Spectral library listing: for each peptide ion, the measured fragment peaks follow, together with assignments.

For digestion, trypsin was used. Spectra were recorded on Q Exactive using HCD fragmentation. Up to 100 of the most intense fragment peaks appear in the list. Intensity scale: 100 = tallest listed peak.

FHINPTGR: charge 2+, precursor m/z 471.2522
69.0705 (rel. 4)
70.0657 (rel. 15) = imm P
72.0814 (rel. 45)
73.0387 (rel. 1)
73.0410 (rel. 3)
74.0606 (rel. 4) = imm T
83.0609 (rel. 2)
84.0449 (rel. 7)
84.0813 (rel. 24)
86.0969 (rel. 73) = imm L/I
87.0558 (rel. 4) = imm N
88.0398 (rel. 2)
99.0556 (rel. 2)
102.0553 (rel. 9)
110.0715 (rel. 63) = imm H
112.0872 (rel. 6) = imm R-NH3
115.0867 (rel. 2)
120.0809 (rel. 20) = imm F
129.0659 (rel. 10)
129.1023 (rel. 26)
130.0863 (rel. 12)
136.0757 (rel. 21)
138.0662 (rel. 5)
141.1022 (rel. 1)
143.1178 (rel. 2)
147.0764 (rel. 2)
147.1127 (rel. 17)
158.0923 (rel. 3) = y1-NH3
166.0610 (rel. 32)
171.1127 (rel. 2) = internal PT-CO
173.0917 (rel. 2)
175.1189 (rel. 11) = y1
183.1128 (rel. 6)
187.1077 (rel. 3)
195.1127 (rel. 1)
199.1076 (rel. 2) = internal PT
201.1234 (rel. 3)
212.1026 (rel. 1) = internal NP
212.1181 (rel. 12)
212.1391 (rel. 3)
215.1138 (rel. 2) = y2-NH3
215.1389 (rel. 2)
223.1552 (rel. 13) = internal HI-CO
224.1178 (rel. 2)
228.1340 (rel. 3) = internal IN
229.1182 (rel. 5)
232.1402 (rel. 2) = y2
240.1133 (rel. 2)
240.1338 (rel. 4)
241.1452 (rel. 2)
244.0744 (rel. 4)
244.1655 (rel. 2)
248.1603 (rel. 2)
251.1499 (rel. 11) = internal HI
257.1395 (rel. 28) = a2
259.0927 (rel. 2)
267.1084 (rel. 2)
268.1078 (rel. 29)
272.0696 (rel. 5)
275.2074 (rel. 2)
285.1343 (rel. 100) = b2
290.0801 (rel. 2)
294.1810 (rel. 5)
310.1753 (rel. 2)
333.1876 (rel. 2) = y3
347.1825 (rel. 3)
347.2281 (rel. 1)
358.1608 (rel. 2)
365.1926 (rel. 2) = internal HIN
366.2183 (rel. 3)
370.2084 (rel. 3)
371.1382 (rel. 2)
374.2758 (rel. 1)
380.2087 (rel. 1) = b3-H2O
393.1870 (rel. 1)
397.7169 (rel. 28) = y7++
398.2183 (rel. 30) = b3
403.2008 (rel. 2)
413.2138 (rel. 6) = y4-NH3
430.2406 (rel. 25) = y4
453.7310 (rel. 3)
462.2462 (rel. 2) = parent-H2O++
503.3171 (rel. 2)
512.2609 (rel. 2) = b4
522.2194 (rel. 1)
527.2571 (rel. 7) = y5-NH3
531.3156 (rel. 5)
534.2569 (rel. 2)
544.2838 (rel. 49) = y5
552.2645 (rel. 3)
555.2512 (rel. 2)
595.3120 (rel. 8)
613.3423 (rel. 1)
614.3494 (rel. 2)
628.3410 (rel. 2)
632.3629 (rel. 4)
651.3358 (rel. 3)
657.3671 (rel. 72) = y6
794.4245 (rel. 2) = y7
806.4521 (rel. 6)
Estimated confidence: 99%

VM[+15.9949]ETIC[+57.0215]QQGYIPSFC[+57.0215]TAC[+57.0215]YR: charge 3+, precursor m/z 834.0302
175.1190 (rel. 6) = y1
178.0645 (rel. 2)
183.1129 (rel. 1) = b2-CH4SO
185.0922 (rel. 7) = internal PS
186.0874 (rel. 2) = internal QG
186.1237 (rel. 1)
193.0973 (rel. 4) = internal GY-CO
198.0873 (rel. 1)
201.1235 (rel. 2)
207.1128 (rel. 2) = internal SF-CO
212.1030 (rel. 1)
214.0863 (rel. 2)
215.1389 (rel. 1) = internal TI
221.0923 (rel. 1) = internal GY
227.1026 (rel. 1)
228.1345 (rel. 1)
230.0851 (rel. 2)
235.1078 (rel. 1) = internal SF
239.1139 (rel. 1)
240.0979 (rel. 2)
247.1111 (rel. 7) = b2
249.1597 (rel. 1)
257.1245 (rel. 3) = internal QQ
259.0745 (rel. 1) = internal M[+15.9949]E-H2O
274.1216 (rel. 1) = internal IC[+57.0215]
277.0852 (rel. 4) = internal M[+15.9949]E
283.1435 (rel. 1)
289.0966 (rel. 7) = internal C[+57.0215]Q
295.1114 (rel. 1)
297.1197 (rel. 2)
306.1236 (rel. 1)
314.1494 (rel. 5) = internal PSF-H2O
321.1557 (rel. 2) = y2-NH3
332.1606 (rel. 2) = internal PSF
333.1231 (rel. 1) = internal C[+57.0215]TA
338.1825 (rel. 3) = y2
349.1509 (rel. 3) = internal QGY
360.1224 (rel. 3) = internal M[+15.9949]ET-H2O
375.6620 (rel. 3)
376.1530 (rel. 4) = b3
378.1320 (rel. 1) = internal M[+15.9949]ET
384.1738 (rel. 1)
394.1863 (rel. 1)
400.1289 (rel. 3)
401.1815 (rel. 1)
417.1553 (rel. 5) = internal C[+57.0215]QQ
432.1871 (rel. 1)
439.6910 (rel. 2)
448.2051 (rel. 1)
457.1505 (rel. 2)
458.2511 (rel. 2)
459.1913 (rel. 6) = b4-H2O
473.2069 (rel. 2)
474.1771 (rel. 4) = internal C[+57.0215]QQG
477.2024 (rel. 6) = b4
481.1854 (rel. 1) = y3-NH3
486.7284 (rel. 1)
492.1906 (rel. 2) = internal PSFC[+57.0215]
498.2135 (rel. 4) = y3
503.7208 (rel. 3)
523.7197 (rel. 1)
532.2318 (rel. 10)
544.2800 (rel. 2)
562.2903 (rel. 3) = a5
569.2502 (rel. 6) = y4
572.2764 (rel. 7) = b5-H2O
581.2450 (rel. 18) = y9++
590.2862 (rel. 8) = b5
592.2180 (rel. 1)
609.2460 (rel. 3)
637.2398 (rel. 2)
637.7872 (rel. 1) = y10++
670.2977 (rel. 8) = y5
722.3235 (rel. 1) = a6
732.3055 (rel. 2) = b6-H2O
750.3167 (rel. 5) = b6
817.3491 (rel. 2)
830.3284 (rel. 12) = y6
860.3654 (rel. 1) = b7-H2O
878.3742 (rel. 2) = b7
904.4472 (rel. 1)
977.3968 (rel. 11) = y7
999.4551 (rel. 1) = b9-CH4SO
1006.4358 (rel. 2) = b8
1045.4412 (rel. 3) = b9-H2O
1046.4301 (rel. 4) = b9-NH3
1063.4553 (rel. 10) = b9
1064.4338 (rel. 17) = y8
1070.4711 (rel. 2)
1074.4109 (rel. 1)
1143.4705 (rel. 4) = y9-H2O
1144.4622 (rel. 5) = y9-NH3
1161.4819 (rel. 100) = y9
1208.5050 (rel. 2) = b10-H2O
1226.5168 (rel. 3) = b10
1274.5664 (rel. 7) = y10
1374.7175 (rel. 1)
1437.6294 (rel. 1) = y11
1438.6316 (rel. 1) = y11 iso1
1494.6508 (rel. 4) = y12
Estimated confidence: 99%

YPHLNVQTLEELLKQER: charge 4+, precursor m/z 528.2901
147.0438 (rel. 11)
147.1127 (rel. 12)
158.0923 (rel. 7) = y1-NH3
166.0611 (rel. 13)
169.1334 (rel. 8)
175.1189 (rel. 52) = y1
185.0921 (rel. 9)
186.1235 (rel. 10)
187.1440 (rel. 81) = internal TL-CO
195.0762 (rel. 8)
197.1284 (rel. 25) = internal TL-H2O
199.1804 (rel. 26) = internal LL-CO
201.1234 (rel. 11)
207.1240 (rel. 7) = internal PH-CO
211.1078 (rel. 7)
212.1028 (rel. 12) = internal QT-H2O
213.0869 (rel. 11)
215.1389 (rel. 56) = internal TL
223.1554 (rel. 11) = internal HL-CO
227.1754 (rel. 14) = internal LL
228.1340 (rel. 18) = internal LN
230.1133 (rel. 8) = internal QT
231.0975 (rel. 9) = internal EE-CO
233.1287 (rel. 7) = a2
235.1187 (rel. 66) = internal PH
241.0818 (rel. 9) = internal EE-H2O
243.1338 (rel. 30) = internal LE
244.1656 (rel. 8)
251.1501 (rel. 35) = internal HL
258.1443 (rel. 6)
259.0923 (rel. 32) = internal EE
261.1232 (rel. 10) = b2
280.1652 (rel. 10)
280.6610 (rel. 9) = y4++
283.1431 (rel. 7)
290.1454 (rel. 6)
290.6474 (rel. 9)
304.1613 (rel. 20) = y2
308.1600 (rel. 11)
313.1581 (rel. 31) = b5++
326.1704 (rel. 14) = internal TLE-H2O
337.2023 (rel. 9) = y5++
340.1819 (rel. 24)
344.1816 (rel. 12) = internal TLE
347.1824 (rel. 29)
348.2032 (rel. 10) = internal PHL
348.6949 (rel. 40)
354.1643 (rel. 9) = internal LEE-H2O
362.6922 (rel. 13) = b6++
365.1931 (rel. 30) = internal HLN
371.2085 (rel. 12)
372.1763 (rel. 25) = internal LEE
380.1719 (rel. 17) = b3-H2O
393.7450 (rel. 20) = y6++
398.1828 (rel. 24) = b3
415.1933 (rel. 7) = y3-NH3
432.2197 (rel. 67) = y3
436.2661 (rel. 7)
449.2605 (rel. 12) = y7-H2O++
452.2277 (rel. 7)
455.2133 (rel. 11)
456.9215 (rel. 8)
458.2665 (rel. 27) = y7++
462.2457 (rel. 27) = internal PHLN
464.2629 (rel. 13) = internal HLNV
464.8829 (rel. 8)
473.2232 (rel. 9) = internal TLEE
483.2711 (rel. 11) = a4
511.2664 (rel. 14) = b4
513.7823 (rel. 27) = y8-H2O++
516.2944 (rel. 7)
522.7882 (rel. 52) = y8++
560.3152 (rel. 100) = y4
566.8094 (rel. 14)
579.3302 (rel. 45) = y9++
580.2878 (rel. 9)
584.2548 (rel. 7)
597.3142 (rel. 11) = a5
608.2826 (rel. 21) = b5-NH3
620.8489 (rel. 7) = y10-H2O++
621.3486 (rel. 7) = y10-H2O++ iso1
625.3087 (rel. 66) = b5
629.8537 (rel. 83) = y10++
653.8547 (rel. 11)
656.3754 (rel. 6) = y5-NH3
673.3992 (rel. 76) = y5
675.8704 (rel. 8)
676.3655 (rel. 29)
684.8775 (rel. 12) = y11-H2O++
685.3707 (rel. 55) = y11-NH3++
693.8826 (rel. 9) = y11++
696.3839 (rel. 12) = a6
724.3774 (rel. 34) = b6
741.4053 (rel. 10)
783.4731 (rel. 14)
786.4830 (rel. 56) = y6
915.5252 (rel. 55) = y7
1026.5579 (rel. 10) = y8-H2O
1044.5682 (rel. 63) = y8
1157.6516 (rel. 12) = y9
Estimated confidence: 99%

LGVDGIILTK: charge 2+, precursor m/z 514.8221
72.0814 (rel. 51) = imm V
74.0606 (rel. 1) = imm T
84.0448 (rel. 3)
84.0813 (rel. 6) = imm K-NH3
86.0969 (rel. 100) = imm L/I
88.0397 (rel. 1) = imm D
92.1398 (rel. 1)
102.0552 (rel. 2)
110.0715 (rel. 2)
120.0809 (rel. 7)
129.1022 (rel. 12) = y1-H2O
130.0863 (rel. 3) = y1-NH3
136.0756 (rel. 3)
143.1178 (rel. 7) = a2
147.1126 (rel. 7) = y1
157.0969 (rel. 3) = internal GV
169.0970 (rel. 1)
171.1126 (rel. 15) = b2
175.1190 (rel. 1)
183.1127 (rel. 4)
187.1075 (rel. 2) = internal VD-CO
199.1803 (rel. 2) = internal II-CO
200.1389 (rel. 2)
211.1075 (rel. 2)
215.1025 (rel. 2) = internal VD
215.1387 (rel. 2) = internal LT
225.1595 (rel. 2)
227.1748 (rel. 3) = internal II
228.1341 (rel. 9)
230.1498 (rel. 2) = y2-H2O
248.1601 (rel. 8) = y2
249.0981 (rel. 1)
258.1445 (rel. 2)
267.1083 (rel. 1)
270.1806 (rel. 2) = b3
272.1241 (rel. 2) = internal GVD
284.1964 (rel. 3) = internal GII
286.1394 (rel. 8) = internal DGI
296.1966 (rel. 3)
339.2018 (rel. 1)
341.2180 (rel. 1)
347.2285 (rel. 1)
361.2440 (rel. 9) = y3
385.2076 (rel. 3) = b4
399.2231 (rel. 5) = internal DGII
414.1766 (rel. 1)
414.2328 (rel. 2) = a5
428.2505 (rel. 1)
442.2293 (rel. 2) = b5
456.2446 (rel. 1)
461.2716 (rel. 1)
474.3282 (rel. 6) = y4
512.3080 (rel. 1)
527.3188 (rel. 1) = a6
555.3141 (rel. 2) = b6
574.3550 (rel. 4)
644.4333 (rel. 9) = y6
687.4404 (rel. 3)
741.4501 (rel. 1) = y7-H2O
759.4598 (rel. 12) = y7
800.5216 (rel. 2)
858.5284 (rel. 4) = y8
915.5507 (rel. 12) = y9
Estimated confidence: 99%

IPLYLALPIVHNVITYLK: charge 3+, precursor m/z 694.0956
143.1178 (rel. 10)
147.1127 (rel. 43) = y1
157.1334 (rel. 17)
159.0916 (rel. 11)
169.0607 (rel. 6)
173.1283 (rel. 14)
175.1190 (rel. 37)
183.1127 (rel. 10)
183.1491 (rel. 96) = a2
185.1284 (rel. 22)
185.1647 (rel. 20)
186.0873 (rel. 25)
186.1235 (rel. 5)
187.1078 (rel. 5)
187.1439 (rel. 11)
197.1284 (rel. 10)
199.1075 (rel. 5)
199.1803 (rel. 48)
200.1030 (rel. 12)
200.1393 (rel. 39)
201.1232 (rel. 19)
211.1440 (rel. 100) = b2
213.0868 (rel. 5)
213.1596 (rel. 14)
215.1389 (rel. 17)
225.1232 (rel. 5)
226.1182 (rel. 16)
227.1022 (rel. 6)
227.1750 (rel. 41)
228.1341 (rel. 37)
229.1183 (rel. 18)
237.1232 (rel. 5)
242.1496 (rel. 6)
243.1335 (rel. 11)
244.0922 (rel. 15)
248.1602 (rel. 10)
249.0900 (rel. 14)
249.1595 (rel. 32)
255.1448 (rel. 5)
260.1970 (rel. 19) = y2
272.1720 (rel. 6)
277.1544 (rel. 41)
298.2122 (rel. 11) = internal LAL
299.1710 (rel. 14)
300.1550 (rel. 5)
310.2115 (rel. 10) = internal PIV
312.1553 (rel. 5)
324.2276 (rel. 13) = b3
339.2029 (rel. 6)
341.2180 (rel. 59)
348.1910 (rel. 35) = internal YLA
357.1768 (rel. 11)
358.1745 (rel. 9)
367.2331 (rel. 5)
370.2072 (rel. 5)
370.2446 (rel. 5)
374.2074 (rel. 40) = internal PLY
384.1881 (rel. 11)
390.2383 (rel. 6) = internal LYL
401.2155 (rel. 26)
411.2239 (rel. 5)
412.2557 (rel. 12)
423.2592 (rel. 10) = y3
433.2820 (rel. 5)
459.2967 (rel. 14) = a4
487.2926 (rel. 19) = b4
494.2855 (rel. 14) = y8++
499.2950 (rel. 6)
516.3140 (rel. 5)
524.3075 (rel. 12) = y4
543.8184 (rel. 12) = y9++
548.2819 (rel. 26)
558.3311 (rel. 20) = internal PLYLA
593.2980 (rel. 5)
612.3823 (rel. 12)
623.3734 (rel. 9)
629.3978 (rel. 5)
648.8867 (rel. 41) = y11++
656.3989 (rel. 5) = y17+++
660.3831 (rel. 10) = internal PIVHNV
671.4122 (rel. 24) = b6
734.3842 (rel. 37)
741.4312 (rel. 13)
773.4660 (rel. 12)
797.4892 (rel. 5) = y14++
797.9906 (rel. 6) = y14++ iso1
812.4611 (rel. 13)
850.5042 (rel. 16) = y7
863.4235 (rel. 43)
872.4803 (rel. 23)
879.0218 (rel. 5) = y15++
879.5212 (rel. 14)
934.4629 (rel. 73)
949.4262 (rel. 5)
987.5641 (rel. 23) = y8
1033.5471 (rel. 5)
1047.5446 (rel. 23)
1086.6304 (rel. 10) = y9
1161.5868 (rel. 48)
1296.7672 (rel. 52) = y11
Estimated confidence: 99%

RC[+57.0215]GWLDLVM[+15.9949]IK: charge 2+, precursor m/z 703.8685
101.0713 (rel. 42)
102.0553 (rel. 11)
110.0716 (rel. 10)
112.0872 (rel. 5) = imm R-NH3
115.0868 (rel. 7)
120.0809 (rel. 41)
129.1023 (rel. 45) = y1-H2O
130.0652 (rel. 19)
130.0863 (rel. 26) = y1-NH3
132.0809 (rel. 6)
133.0430 (rel. 6) = imm C(cam)
136.0757 (rel. 15)
143.1178 (rel. 8)
147.1127 (rel. 55) = y1
155.0814 (rel. 6)
157.1082 (rel. 6)
159.0764 (rel. 11)
159.0916 (rel. 53) = imm W
169.1335 (rel. 22)
171.1128 (rel. 8)
173.1284 (rel. 47)
175.1189 (rel. 23)
183.1127 (rel. 7)
185.1648 (rel. 15)
187.0714 (rel. 8)
191.1178 (rel. 25)
197.1284 (rel. 13)
201.1233 (rel. 34)
203.1028 (rel. 7)
213.0870 (rel. 7)
213.1596 (rel. 12)
214.1548 (rel. 10)
219.1126 (rel. 14)
228.1343 (rel. 7)
229.1183 (rel. 9)
231.0974 (rel. 14)
233.1318 (rel. 10)
242.1496 (rel. 12)
242.1861 (rel. 6) = y2-H2O
260.1967 (rel. 33) = y2
272.1719 (rel. 6)
275.1248 (rel. 12)
277.0851 (rel. 5)
302.1497 (rel. 15)
329.1817 (rel. 26)
343.2337 (rel. 21) = y3-CH4SO
394.6793 (rel. 5) = b6++
401.6750 (rel. 7)
407.2322 (rel. 19) = y3
428.2611 (rel. 7)
431.1917 (rel. 5)
442.3027 (rel. 5) = y4-CH4SO
451.2211 (rel. 21) = b7++
500.7557 (rel. 10) = b8++
506.2897 (rel. 11)
508.2517 (rel. 5)
538.2874 (rel. 9)
555.3861 (rel. 7) = y5-CH4SO
561.3394 (rel. 22)
563.8025 (rel. 9)
595.2817 (rel. 6)
595.8013 (rel. 6)
613.3364 (rel. 8)
619.3847 (rel. 6) = y5
645.3333 (rel. 12) = a5
663.3524 (rel. 6)
668.8580 (rel. 7)
671.8681 (rel. 100) = parent-CH4SO++
673.3220 (rel. 6) = b5
677.3640 (rel. 18)
709.3645 (rel. 15)
726.9007 (rel. 12)
742.3510 (rel. 13)
743.3435 (rel. 5)
743.4091 (rel. 11)
758.9000 (rel. 6)
759.4011 (rel. 9)
788.3501 (rel. 59) = b6
807.4028 (rel. 17)
819.9382 (rel. 12)
851.9389 (rel. 6)
857.3770 (rel. 17)
884.9633 (rel. 7)
899.4941 (rel. 17)
901.4323 (rel. 40) = b7
956.4450 (rel. 11)
959.5568 (rel. 9)
963.4910 (rel. 16)
972.5078 (rel. 19) = a8
1000.5026 (rel. 40) = b8
1012.5755 (rel. 9)
1056.5522 (rel. 5)
1076.5750 (rel. 7)
1077.5745 (rel. 8)
1083.5400 (rel. 20) = b9-CH4SO
1085.4807 (rel. 6)
1147.5405 (rel. 18) = b9
1168.6281 (rel. 6)
1187.5323 (rel. 7)
1196.6324 (rel. 5)
Estimated confidence: 99%